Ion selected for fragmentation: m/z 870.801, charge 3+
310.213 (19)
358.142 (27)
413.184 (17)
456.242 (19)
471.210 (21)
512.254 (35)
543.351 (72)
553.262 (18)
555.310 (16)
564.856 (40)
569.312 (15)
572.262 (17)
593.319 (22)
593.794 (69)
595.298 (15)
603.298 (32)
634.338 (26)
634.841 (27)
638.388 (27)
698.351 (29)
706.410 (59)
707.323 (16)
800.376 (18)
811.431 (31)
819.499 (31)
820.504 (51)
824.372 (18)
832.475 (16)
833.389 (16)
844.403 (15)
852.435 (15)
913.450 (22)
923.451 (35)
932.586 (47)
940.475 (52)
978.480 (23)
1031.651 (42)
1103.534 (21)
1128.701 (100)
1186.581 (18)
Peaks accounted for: none made
Rank 1: not identified

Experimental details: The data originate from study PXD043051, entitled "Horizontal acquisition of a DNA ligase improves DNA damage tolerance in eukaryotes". Sample origin: Adineta vaga. Peptides were produced with trypsin as the protease. Instrument of acquisition: timsTOF Pro.